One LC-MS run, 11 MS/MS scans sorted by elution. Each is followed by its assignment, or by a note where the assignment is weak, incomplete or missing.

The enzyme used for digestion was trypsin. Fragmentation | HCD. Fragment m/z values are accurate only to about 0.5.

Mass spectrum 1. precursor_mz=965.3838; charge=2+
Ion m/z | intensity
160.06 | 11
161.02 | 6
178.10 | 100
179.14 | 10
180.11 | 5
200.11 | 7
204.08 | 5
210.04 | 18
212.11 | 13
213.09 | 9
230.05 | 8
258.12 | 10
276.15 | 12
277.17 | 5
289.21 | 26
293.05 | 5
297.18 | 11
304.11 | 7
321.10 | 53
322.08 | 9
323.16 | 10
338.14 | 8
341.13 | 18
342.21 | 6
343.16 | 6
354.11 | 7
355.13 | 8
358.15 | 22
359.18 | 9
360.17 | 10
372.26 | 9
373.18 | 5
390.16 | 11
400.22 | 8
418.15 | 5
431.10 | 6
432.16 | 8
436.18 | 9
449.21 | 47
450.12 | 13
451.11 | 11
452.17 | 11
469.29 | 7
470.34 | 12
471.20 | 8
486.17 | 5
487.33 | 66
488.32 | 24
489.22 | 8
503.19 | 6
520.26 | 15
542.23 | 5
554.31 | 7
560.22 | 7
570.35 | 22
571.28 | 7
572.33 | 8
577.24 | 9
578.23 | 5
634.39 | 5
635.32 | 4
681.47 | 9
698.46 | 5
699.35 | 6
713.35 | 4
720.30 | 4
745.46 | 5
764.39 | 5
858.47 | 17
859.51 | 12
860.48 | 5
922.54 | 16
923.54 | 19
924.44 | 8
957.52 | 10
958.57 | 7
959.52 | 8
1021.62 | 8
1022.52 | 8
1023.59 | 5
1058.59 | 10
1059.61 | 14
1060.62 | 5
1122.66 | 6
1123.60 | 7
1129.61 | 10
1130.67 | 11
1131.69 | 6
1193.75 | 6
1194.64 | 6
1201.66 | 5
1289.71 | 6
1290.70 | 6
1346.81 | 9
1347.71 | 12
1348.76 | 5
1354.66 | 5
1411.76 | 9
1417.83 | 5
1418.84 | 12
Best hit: C(+57.02)C(+57.02)QAGC(+57.02)ATVC(+57.02)QM(+15.99)PNEK
Conf.: high, 90%
Theoretical neutral mass: 1928.7307 Da
Intensity explained: 32%
Peak annotations:
487.33	y4
321.10	b2
449.21	b3
488.32	y4 iso1
922.54	y7
520.26	b4
450.12	b3 iso1
276.15	y2
470.34	y4-NH3
390.16	y3
258.12	y2-H2O
372.26	y3-H2O
577.24	b5
1021.62	y8
432.16	b3-NH3
469.29	y4-H2O
560.22	b5-NH3
431.10	b3-H2O
1122.66	y9
503.19	b4-NH3
634.39	y5
293.05	a2
745.46	y6-NH3
720.30	b6-NH3

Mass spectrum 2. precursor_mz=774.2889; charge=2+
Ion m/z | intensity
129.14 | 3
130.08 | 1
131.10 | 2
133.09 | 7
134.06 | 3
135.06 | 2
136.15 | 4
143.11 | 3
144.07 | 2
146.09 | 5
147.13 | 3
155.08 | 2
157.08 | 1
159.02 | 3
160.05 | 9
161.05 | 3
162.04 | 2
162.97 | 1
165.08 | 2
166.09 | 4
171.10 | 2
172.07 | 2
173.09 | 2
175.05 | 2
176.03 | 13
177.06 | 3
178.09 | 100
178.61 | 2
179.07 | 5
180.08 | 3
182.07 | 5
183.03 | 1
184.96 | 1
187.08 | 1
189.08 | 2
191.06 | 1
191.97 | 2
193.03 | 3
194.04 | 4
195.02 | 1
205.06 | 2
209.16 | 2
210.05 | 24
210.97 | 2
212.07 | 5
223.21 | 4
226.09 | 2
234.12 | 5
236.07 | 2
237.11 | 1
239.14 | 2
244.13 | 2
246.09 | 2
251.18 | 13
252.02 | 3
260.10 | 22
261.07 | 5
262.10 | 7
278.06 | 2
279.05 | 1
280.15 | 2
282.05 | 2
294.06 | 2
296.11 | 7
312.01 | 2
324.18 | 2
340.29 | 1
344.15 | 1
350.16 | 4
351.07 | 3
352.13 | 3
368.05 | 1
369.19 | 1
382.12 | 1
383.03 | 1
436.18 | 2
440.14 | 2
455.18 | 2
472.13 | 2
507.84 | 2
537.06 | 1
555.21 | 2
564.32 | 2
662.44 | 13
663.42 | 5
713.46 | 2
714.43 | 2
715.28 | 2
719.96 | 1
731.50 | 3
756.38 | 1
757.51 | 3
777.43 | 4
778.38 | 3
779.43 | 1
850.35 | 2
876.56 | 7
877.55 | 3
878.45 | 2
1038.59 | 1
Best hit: C(+57.02)YC(+57.02)DAAHC(+57.02)VATGY
Conf.: very low, 35%
Peak annotations:
296.11	a2
133.09	a1
182.07	y1
136.15	imm Y
324.18	b2

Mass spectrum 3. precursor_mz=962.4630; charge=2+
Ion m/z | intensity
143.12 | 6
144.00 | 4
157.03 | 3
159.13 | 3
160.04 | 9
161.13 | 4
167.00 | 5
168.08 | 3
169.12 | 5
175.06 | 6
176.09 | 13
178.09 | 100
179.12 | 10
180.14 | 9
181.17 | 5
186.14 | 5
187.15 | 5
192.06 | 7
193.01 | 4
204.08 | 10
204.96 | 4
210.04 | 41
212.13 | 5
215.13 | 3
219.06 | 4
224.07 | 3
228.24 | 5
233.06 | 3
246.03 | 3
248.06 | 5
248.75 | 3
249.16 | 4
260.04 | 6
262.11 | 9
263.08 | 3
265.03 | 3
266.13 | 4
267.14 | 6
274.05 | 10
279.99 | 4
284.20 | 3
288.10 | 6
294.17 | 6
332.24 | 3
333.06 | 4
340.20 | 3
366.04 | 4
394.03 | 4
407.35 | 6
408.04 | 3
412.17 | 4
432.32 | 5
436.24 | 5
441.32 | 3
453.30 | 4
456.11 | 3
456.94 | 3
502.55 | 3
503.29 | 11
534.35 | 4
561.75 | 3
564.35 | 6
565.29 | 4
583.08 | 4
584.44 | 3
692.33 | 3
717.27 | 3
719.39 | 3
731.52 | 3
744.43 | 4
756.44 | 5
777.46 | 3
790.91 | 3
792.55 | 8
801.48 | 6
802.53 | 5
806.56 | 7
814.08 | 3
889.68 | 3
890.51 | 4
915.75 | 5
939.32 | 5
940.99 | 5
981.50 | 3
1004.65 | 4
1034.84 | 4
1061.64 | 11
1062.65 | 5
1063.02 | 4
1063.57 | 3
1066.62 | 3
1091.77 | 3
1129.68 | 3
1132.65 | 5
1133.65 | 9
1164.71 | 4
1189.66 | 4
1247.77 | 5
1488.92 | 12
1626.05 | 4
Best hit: (+57.02)-LGAHQLDYYSTDTQVR
Conf.: moderate, 65%
Other possibilities: LGAH(+57.02)QLDYYSTDTQVR (very low, 5%)
Peak annotations (best match):
210.04	b2-H2O
1488.92	y12
503.29	y4
274.05	y2
792.55	b7
806.56	y7
175.06	y1
143.12	a1
564.35	b5
436.24	b4
1132.65	y9
228.24	b2
719.39	y6

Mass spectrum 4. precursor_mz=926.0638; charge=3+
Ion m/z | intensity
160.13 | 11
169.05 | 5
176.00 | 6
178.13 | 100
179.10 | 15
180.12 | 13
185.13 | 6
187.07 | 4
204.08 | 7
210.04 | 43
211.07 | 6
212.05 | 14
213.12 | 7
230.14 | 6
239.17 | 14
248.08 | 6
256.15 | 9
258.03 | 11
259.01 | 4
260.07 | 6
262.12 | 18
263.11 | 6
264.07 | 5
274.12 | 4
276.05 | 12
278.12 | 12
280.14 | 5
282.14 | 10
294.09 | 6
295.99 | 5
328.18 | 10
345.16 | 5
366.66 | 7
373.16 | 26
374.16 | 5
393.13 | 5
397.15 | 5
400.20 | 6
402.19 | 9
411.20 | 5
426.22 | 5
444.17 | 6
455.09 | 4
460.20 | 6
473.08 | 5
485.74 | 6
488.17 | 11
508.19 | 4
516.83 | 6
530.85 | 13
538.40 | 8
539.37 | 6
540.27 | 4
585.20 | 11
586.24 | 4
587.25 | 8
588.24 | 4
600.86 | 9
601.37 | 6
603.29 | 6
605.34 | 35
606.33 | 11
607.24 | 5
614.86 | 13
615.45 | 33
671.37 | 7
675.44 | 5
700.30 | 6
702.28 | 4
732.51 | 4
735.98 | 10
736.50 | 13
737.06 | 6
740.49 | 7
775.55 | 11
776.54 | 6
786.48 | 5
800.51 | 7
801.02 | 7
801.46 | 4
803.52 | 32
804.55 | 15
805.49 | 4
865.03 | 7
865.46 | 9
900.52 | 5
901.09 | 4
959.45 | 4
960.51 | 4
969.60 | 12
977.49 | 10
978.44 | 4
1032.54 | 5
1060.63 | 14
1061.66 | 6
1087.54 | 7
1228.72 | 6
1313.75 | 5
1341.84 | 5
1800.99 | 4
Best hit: VRPANHGAPC(+57.02)PALEEEAPC(+57.02)DPDN(+0.98)C(+57.02)V
Conf.: very high, 98%
Theoretical neutral mass: 2775.1687 Da
Intensity explained: 32%
Peak annotations:
605.34	y5
803.52	b8
804.55	b8 iso1
1060.63	b10
239.17	b2-NH3
614.86	b12(2+)
530.85	b10(2+)
278.12	y2
606.33	y5 iso1
775.55	a8
735.98	b14(2+)
977.49	y8
402.19	b8(2+)
256.15	b2
600.86	b17(3+)
587.25	y5-H2O
538.40	b5
671.37	b13(2+)
865.03	b16(2+)
800.51	b15(2+)
1061.66	b10 iso1
1228.72	b12
675.44	b6
393.13	y3
1341.84	b13
786.48	b8-NH3
508.19	y4
959.45	y8-H2O
978.44	y8 iso1
702.28	y6-H2O
732.51	b7

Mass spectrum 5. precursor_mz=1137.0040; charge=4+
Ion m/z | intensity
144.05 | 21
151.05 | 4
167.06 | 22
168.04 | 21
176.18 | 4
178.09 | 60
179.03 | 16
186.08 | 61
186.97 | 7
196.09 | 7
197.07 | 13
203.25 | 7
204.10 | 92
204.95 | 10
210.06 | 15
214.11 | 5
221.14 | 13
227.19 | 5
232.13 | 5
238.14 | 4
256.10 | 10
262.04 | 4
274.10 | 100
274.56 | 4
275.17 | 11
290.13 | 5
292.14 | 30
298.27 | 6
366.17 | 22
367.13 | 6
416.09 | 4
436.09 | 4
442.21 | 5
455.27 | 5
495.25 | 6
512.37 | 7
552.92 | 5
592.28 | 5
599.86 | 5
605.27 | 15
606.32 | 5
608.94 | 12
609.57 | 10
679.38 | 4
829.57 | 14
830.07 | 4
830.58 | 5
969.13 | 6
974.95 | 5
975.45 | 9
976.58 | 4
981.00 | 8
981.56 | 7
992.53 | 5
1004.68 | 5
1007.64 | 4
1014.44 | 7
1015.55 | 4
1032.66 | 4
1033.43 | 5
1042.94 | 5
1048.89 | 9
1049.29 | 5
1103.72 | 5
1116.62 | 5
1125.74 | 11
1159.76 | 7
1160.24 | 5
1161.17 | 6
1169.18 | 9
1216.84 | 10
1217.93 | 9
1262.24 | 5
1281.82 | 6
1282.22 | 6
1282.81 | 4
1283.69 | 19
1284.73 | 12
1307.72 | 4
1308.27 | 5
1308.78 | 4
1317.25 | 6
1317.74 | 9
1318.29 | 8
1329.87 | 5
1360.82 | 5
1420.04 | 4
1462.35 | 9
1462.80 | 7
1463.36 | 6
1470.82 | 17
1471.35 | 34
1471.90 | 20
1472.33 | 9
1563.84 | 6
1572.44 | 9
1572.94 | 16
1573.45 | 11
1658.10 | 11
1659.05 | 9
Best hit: unknown

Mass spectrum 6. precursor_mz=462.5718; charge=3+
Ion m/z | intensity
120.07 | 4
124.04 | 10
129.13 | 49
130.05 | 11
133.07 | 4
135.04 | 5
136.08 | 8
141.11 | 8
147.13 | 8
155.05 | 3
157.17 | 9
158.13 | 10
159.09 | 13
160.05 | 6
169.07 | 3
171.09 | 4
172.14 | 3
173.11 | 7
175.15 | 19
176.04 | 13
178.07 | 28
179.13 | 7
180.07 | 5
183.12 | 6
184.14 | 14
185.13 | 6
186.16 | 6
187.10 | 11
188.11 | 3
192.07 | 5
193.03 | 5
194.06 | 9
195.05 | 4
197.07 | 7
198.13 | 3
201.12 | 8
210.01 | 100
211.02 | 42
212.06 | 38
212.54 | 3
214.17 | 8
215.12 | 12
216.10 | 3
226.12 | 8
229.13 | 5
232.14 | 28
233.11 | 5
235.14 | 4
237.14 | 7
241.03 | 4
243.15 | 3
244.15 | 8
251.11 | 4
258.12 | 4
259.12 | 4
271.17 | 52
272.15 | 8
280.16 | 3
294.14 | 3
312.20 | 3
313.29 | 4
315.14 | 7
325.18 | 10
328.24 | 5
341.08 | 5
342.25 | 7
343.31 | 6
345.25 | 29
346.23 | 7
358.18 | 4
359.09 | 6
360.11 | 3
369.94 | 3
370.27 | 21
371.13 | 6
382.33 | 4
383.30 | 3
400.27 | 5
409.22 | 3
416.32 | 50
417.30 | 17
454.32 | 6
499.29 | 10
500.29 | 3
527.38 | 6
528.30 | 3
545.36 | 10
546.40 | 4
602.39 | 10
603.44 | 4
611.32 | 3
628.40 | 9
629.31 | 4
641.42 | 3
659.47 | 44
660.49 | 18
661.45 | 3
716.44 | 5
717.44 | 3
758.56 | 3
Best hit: not identified

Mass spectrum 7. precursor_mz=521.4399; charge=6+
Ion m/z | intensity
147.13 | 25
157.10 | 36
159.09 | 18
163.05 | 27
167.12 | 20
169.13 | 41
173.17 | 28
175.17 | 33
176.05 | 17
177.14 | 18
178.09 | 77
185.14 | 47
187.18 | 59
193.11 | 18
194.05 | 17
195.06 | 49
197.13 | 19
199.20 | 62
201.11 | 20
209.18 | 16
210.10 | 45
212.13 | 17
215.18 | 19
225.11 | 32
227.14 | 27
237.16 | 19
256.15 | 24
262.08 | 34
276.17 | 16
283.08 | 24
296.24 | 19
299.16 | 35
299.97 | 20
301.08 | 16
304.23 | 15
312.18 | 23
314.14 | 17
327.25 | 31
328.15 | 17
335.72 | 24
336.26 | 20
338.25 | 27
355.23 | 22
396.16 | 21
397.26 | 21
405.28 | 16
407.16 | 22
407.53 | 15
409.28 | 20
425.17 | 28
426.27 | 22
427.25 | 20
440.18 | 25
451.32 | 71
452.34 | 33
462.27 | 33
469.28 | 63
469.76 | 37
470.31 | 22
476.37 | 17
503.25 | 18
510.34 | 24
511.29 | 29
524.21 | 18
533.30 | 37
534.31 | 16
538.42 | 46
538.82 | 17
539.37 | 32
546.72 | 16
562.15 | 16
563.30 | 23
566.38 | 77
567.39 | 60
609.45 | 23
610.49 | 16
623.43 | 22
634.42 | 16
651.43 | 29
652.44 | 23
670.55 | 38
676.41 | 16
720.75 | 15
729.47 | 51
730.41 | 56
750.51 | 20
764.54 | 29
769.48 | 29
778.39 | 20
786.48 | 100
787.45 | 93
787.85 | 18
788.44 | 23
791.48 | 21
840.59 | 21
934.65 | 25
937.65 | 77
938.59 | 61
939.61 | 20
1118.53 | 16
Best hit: LLSHSLLVTLAC(+57.02)H(+57.02)HPSDFTPAVHASLDK
Conf.: very low, 30%
Other possibilities: LLSHSLLVTLAC(+57.02)HH(+57.02)PSDFTPAVHASLDK (very low, 30%); LLSHSLLVTLAC(+57.02)HHPSD(+57.02)FTPAVHASLDK (very low, 5%)
Peak annotations (best match):
937.65	y9
451.32	b4
199.20	a2
538.42	b5
670.55	y6
533.30	y5
262.08	y2
462.27	y4
769.48	y7
764.54	b7
651.43	b6
227.14	b2
147.13	y1
840.59	y8
296.24	b3-H2O
314.14	b3
534.31	y5 iso1
209.18	b2-H2O

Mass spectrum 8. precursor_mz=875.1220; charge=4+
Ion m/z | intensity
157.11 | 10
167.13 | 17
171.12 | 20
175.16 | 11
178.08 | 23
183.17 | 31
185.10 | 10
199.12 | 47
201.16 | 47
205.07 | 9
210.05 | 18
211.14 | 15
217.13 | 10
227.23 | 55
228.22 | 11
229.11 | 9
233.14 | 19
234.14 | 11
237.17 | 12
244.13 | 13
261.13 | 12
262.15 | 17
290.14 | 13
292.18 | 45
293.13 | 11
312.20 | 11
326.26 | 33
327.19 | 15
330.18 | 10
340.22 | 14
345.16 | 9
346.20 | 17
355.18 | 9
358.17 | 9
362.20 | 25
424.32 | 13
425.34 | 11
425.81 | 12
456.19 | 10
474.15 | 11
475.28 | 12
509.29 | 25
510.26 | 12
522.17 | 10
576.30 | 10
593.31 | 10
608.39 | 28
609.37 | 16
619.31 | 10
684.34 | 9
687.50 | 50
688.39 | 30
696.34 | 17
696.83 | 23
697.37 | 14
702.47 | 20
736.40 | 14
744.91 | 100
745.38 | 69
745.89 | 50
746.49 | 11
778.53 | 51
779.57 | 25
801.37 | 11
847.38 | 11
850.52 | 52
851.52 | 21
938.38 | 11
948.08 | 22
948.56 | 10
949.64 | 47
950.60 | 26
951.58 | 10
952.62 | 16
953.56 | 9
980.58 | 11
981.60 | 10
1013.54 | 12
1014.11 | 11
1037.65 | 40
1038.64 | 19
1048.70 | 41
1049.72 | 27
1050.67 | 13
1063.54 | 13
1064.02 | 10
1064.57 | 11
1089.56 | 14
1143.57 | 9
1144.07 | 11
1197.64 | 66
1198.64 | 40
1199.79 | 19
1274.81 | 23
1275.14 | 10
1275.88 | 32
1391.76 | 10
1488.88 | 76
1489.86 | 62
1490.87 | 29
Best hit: EVEC(+57.02)TTYSEIC(+57.02)TMEYLPH(+57.02)C(+57.02)GSDGIVYGNR
Conf.: low, 55%
Other possibilities: EVEC(+57.02)TTYSEIC(+57.02)TMEYIPHC(+57.02)GSD(+57.02)GIVYGNR (very low, 20%)
Peak annotations (best match):
744.91	y13(2+)
1488.88	y13
1197.64	y11
1489.86	y13 iso1
778.53	y7
201.16	a2
1037.65	y10
1198.64	y11 iso1
608.39	y5
509.29	y4
779.57	y7 iso1
1038.64	y10 iso1
346.20	y3
340.22	b3-H2O
1063.54	y18(2+)
175.16	y1
980.58	y9
801.37	y14(2+)
1391.76	y12
619.31	b5
330.18	a3
358.17	b3
1143.57	y19(2+)

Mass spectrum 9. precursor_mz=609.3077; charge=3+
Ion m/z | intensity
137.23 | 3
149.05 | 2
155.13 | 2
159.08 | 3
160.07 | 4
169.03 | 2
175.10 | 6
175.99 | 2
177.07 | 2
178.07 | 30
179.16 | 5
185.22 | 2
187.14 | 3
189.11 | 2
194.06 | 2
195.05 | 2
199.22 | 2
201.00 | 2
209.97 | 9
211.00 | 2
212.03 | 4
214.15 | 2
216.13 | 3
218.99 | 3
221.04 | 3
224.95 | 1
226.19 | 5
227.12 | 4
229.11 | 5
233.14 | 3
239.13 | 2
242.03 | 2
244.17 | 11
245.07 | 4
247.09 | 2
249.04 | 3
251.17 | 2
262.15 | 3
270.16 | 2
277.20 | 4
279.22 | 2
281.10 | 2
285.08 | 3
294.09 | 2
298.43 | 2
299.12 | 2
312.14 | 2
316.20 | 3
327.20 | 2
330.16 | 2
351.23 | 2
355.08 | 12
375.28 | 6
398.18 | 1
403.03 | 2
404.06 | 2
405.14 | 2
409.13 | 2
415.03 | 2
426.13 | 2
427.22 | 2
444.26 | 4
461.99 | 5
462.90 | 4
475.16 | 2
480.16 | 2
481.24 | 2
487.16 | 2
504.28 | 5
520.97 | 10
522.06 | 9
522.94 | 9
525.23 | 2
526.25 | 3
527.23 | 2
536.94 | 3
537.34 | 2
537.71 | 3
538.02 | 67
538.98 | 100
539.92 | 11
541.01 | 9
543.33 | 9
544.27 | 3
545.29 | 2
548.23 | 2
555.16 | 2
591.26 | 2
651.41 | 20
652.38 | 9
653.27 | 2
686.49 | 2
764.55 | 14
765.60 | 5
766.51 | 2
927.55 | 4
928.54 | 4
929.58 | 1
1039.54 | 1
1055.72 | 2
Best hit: (+57.02)-GNTNVLDQYIFELSR
Conf.: moderate, 75%
Peak annotations:
651.41	y5
764.55	y6
244.17	y2-H2O
543.33	b5
522.94	b9-H2O(2+)
652.38	y5 iso1
375.28	y3
175.10	y1
229.11	b2
765.60	y6 iso1
504.28	y4
927.55	y7
444.26	b4
262.15	y2
526.25	b5-NH3
544.27	b5 iso1

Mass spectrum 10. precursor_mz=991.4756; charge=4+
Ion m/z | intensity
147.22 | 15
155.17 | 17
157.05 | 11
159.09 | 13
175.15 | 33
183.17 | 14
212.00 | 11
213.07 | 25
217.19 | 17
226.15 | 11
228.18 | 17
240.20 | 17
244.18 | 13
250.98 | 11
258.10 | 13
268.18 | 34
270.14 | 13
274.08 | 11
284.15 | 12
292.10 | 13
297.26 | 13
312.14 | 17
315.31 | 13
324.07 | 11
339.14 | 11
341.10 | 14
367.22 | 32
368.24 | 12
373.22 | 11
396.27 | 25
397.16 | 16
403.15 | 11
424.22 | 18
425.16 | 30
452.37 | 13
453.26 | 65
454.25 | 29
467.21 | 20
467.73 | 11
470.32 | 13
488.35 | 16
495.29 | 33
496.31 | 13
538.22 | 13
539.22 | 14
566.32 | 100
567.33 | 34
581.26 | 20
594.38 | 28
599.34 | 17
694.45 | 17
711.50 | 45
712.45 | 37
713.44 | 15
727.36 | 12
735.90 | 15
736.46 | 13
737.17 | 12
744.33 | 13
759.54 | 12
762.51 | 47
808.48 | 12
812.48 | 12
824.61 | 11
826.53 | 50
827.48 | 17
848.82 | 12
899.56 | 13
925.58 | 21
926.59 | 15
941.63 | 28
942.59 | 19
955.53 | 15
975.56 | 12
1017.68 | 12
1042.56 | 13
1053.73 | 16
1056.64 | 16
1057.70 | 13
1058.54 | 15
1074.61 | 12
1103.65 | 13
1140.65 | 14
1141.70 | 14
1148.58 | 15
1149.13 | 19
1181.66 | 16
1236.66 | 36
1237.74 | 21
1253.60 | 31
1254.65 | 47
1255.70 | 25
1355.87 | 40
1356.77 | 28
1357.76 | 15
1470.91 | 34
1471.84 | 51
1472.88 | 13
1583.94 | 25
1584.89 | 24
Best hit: VSEHIPVYQQEDDQPDVWTLLN(+0.98)GNKDDFLIYDR
Conf.: very low, 35%
Peak annotations:
566.32	y4 or b5
453.26	y3 or b4
826.53	y6
762.51	b7
1355.87	y11
1470.91	y12
175.15	y1
941.63	y7
1356.77	y11 iso1
1583.94	y13
1584.89	y13 iso1
925.58	b8
942.59	y7 iso1
827.48	y6 iso1
1056.64	y8
1053.73	b9
1181.66	b10
926.59	b8 iso1
1057.70	y8 iso1
159.09	imm W
899.56	y15(2+)
808.48	y6-H2O or y20(3+)

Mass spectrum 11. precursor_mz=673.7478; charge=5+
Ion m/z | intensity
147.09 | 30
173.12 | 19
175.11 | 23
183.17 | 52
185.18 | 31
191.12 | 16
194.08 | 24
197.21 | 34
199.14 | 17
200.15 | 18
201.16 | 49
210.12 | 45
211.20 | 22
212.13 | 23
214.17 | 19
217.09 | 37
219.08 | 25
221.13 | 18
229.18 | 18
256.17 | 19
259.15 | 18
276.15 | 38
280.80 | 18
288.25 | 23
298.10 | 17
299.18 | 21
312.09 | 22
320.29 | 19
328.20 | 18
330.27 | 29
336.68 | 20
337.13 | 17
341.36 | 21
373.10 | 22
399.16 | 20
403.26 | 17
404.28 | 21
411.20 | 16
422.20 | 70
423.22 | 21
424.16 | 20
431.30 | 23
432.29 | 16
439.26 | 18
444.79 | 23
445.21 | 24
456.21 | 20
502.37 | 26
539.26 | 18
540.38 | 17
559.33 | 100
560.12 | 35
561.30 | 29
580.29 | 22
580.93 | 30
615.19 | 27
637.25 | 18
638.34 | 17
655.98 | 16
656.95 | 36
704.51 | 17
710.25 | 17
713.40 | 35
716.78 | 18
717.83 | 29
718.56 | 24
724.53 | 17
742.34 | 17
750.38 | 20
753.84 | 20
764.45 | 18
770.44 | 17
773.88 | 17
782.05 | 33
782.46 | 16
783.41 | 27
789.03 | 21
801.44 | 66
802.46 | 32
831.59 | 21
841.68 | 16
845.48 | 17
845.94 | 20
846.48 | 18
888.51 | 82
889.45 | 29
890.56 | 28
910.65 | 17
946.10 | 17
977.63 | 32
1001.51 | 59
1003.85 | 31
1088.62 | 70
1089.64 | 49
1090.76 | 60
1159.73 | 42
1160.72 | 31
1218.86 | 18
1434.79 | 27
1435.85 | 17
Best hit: unidentified